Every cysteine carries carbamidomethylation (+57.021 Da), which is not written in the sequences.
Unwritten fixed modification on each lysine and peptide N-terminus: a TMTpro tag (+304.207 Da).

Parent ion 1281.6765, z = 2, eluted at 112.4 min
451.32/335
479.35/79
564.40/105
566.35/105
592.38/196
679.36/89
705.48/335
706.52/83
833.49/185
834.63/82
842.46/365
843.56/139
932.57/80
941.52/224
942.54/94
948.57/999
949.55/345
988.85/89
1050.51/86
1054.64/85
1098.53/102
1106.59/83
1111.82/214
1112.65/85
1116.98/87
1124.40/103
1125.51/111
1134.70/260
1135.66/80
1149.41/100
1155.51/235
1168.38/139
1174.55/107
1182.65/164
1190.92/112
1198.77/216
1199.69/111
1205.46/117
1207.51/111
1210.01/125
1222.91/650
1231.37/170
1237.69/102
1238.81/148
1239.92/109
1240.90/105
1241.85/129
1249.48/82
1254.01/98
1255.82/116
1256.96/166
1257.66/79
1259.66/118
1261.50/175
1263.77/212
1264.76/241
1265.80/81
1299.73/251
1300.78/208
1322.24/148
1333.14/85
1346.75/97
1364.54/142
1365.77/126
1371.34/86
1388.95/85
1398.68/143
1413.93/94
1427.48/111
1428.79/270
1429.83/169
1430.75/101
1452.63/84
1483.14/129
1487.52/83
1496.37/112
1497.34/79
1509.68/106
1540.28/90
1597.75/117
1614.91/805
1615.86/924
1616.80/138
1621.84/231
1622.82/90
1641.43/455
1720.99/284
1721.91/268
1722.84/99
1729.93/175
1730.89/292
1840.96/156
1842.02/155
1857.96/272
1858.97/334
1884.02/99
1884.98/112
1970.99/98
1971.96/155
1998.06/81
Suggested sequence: SSLIQDWETSGLVYLDYIR (confidence 0.99)
PTMs: only the fixed ones | Elemental formula: C111[13C]7H181N25[15N]2O36 | Error: +1.8 ppm | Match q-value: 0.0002 | Protein: Nuclear pore complex protein Nup98-Nup96 (NUP98, P52948) | Position in protein: 1680-1698 | Species: Homo sapiens | Measured neutral mass: 2561.338 Da | Order not fixed by the main ion series: S1-S2, S10-G11, D16-R19
Ions assigned:
m/z 451.32: y3 or a2
m/z 479.35: b2
m/z 564.40: a3
m/z 566.35: y4
m/z 592.38: b3
m/z 679.36: y5
m/z 705.48: b4
m/z 706.52: b4 iso1
m/z 833.49: b5
m/z 834.63: b5 iso1
m/z 842.46: y6
m/z 843.56: y6 iso1
m/z 941.52: y7
m/z 942.54: y7 iso1
m/z 948.57: b6
m/z 949.55: b6 iso1
m/z 1054.64: y8
m/z 1106.59: a7
m/z 1134.70: b7
m/z 1135.66: b7 iso1
m/z 1198.77: y10
m/z 1199.69: y10 iso1
m/z 1263.77: b8
m/z 1299.73: y11
m/z 1300.78: y11 iso1
m/z 1346.75: b9-H2O
m/z 1428.79: y12
m/z 1429.83: y12 iso1
m/z 1614.91: y13
m/z 1615.86: y13 iso1
m/z 1621.84: b12
m/z 1622.82: b12 iso1
m/z 1720.99: b13
m/z 1721.91: b13 iso1
m/z 1729.93: y14
m/z 1840.96: y15-NH3
m/z 1842.02: y15-NH3 iso1
m/z 1857.96: y15
m/z 1858.97: y15 iso1
m/z 1884.02: b14
m/z 1884.98: b14 iso1
m/z 1970.99: y16

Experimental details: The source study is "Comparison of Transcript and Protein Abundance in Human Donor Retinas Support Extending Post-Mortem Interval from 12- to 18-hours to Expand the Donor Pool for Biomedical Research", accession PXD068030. The biological material was derived from Homo sapiens. Experimental condition: material: retina (macular punch inferior to fovea); mixed in multiplex: post-mortem interval 12 h and 18 h, 7 donors; fraction: high pH fraction 29% acetonitrile. enzyme=trypsin. MS/MS on Orbitrap Eclipse, fragmentation by CID. Fragment tolerance: 0.5 m/z.